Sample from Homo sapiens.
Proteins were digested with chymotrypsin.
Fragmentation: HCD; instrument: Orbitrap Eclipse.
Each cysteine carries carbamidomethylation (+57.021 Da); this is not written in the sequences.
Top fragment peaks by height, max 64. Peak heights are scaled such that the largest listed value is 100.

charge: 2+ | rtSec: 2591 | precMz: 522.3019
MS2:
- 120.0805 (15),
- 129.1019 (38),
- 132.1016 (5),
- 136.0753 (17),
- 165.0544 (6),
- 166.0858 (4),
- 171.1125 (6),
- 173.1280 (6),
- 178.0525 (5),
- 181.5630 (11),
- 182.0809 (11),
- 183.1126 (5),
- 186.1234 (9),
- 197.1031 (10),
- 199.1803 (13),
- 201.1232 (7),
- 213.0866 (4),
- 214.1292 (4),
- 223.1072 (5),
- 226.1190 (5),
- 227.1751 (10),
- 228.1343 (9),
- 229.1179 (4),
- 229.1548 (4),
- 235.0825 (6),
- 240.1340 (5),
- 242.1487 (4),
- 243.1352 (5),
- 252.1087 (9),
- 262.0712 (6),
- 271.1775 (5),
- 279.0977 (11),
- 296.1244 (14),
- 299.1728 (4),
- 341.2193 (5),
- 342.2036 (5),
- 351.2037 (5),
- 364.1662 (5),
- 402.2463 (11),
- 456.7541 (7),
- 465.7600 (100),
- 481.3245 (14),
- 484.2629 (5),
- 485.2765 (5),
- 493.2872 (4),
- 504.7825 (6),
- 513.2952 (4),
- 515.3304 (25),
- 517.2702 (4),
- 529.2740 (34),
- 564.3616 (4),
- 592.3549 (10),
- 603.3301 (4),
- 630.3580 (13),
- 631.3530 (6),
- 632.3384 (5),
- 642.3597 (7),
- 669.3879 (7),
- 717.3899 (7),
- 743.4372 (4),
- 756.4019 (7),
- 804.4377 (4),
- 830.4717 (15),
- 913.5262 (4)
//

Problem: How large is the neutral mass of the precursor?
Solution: 1042.589 Da, calculated as (m/z − 1.00728) × 2.

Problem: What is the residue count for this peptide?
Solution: 9 residues.

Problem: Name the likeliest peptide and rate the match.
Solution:
1. GRSIDLNRL (prob. 99%)

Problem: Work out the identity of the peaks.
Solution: 132.10 = y1, 402.25 = y3, 515.33 = y4, 630.36 = y5, 743.44 = y6, 830.47 = y7, 214.13 = b2, 529.27 = b5, 642.36 = b6, 756.40 = b7, 456.75 = b8++, 271.18 = y2-NH3, 485.28 = y8-NH3++, 197.10 = b2-NH3, 513.30 = p-H2O++, 342.20 = int(IDL)

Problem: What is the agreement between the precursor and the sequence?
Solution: The theoretical value, m/z 522.3014, yields a relative error of +0.9 ppm.

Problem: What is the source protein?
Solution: Cytoplasmic FMR1-interacting protein 1 (CYFIP1, Q7L576), residues 759 to 767 (other genes whose proteins hold it: 1).

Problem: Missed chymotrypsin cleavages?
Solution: Missed after L6; count 1.